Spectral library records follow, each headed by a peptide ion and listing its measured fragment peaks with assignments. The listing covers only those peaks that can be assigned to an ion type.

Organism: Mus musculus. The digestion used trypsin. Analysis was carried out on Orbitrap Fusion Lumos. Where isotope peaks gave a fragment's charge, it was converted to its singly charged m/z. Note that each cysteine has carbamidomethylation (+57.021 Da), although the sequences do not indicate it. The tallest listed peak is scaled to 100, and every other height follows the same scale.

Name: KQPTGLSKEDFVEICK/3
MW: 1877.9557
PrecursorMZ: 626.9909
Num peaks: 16
228.133 10 b4(2+)
239.150 11 b2-H2O
240.134 12 b2-NH3
257.161 5 b2
307.143 12 y2
420.227 4 y3
549.276 16 y4
648.343 4 y5
763.380 5 y13(2+)
795.410 8 y6
803.401 4 y14-NH3(2+)
910.428 6 y7
1039.478 9 y8
1254.597 5 y10
1622.807 100 y14
1732.845 15 b15
Certainty: 99%

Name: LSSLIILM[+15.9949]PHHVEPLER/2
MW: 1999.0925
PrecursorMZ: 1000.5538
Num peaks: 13
175.118 15 y1
288.153 8 b3
383.223 8 b4-H2O
401.242 14 b4
496.314 9 b5-H2O
643.339 13 y5
879.467 10 y7
1113.577 100 y9
1196.605 19 y10-CH4SO
1260.616 13 y10
1309.699 12 y11-CH4SO
1422.774 13 y12-CH4SO
1486.788 16 b13
Certainty: 99%

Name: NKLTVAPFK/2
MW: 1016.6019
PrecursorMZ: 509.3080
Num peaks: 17
120.081 4 imm. F
129.102 56 y1-H2O
130.086 5 y1-NH3
147.113 18 y1
226.119 28 b2-NH3
243.145 27 b2
294.182 7 y2
338.217 10 b3-H2O
339.204 6 b3-NH3
356.230 28 b3
391.235 61 y3
452.285 8 y8(2+)
462.273 25 y4
561.336 8 y5
627.382 10 b6
662.388 80 y6
775.472 100 y7
Certainty: 99%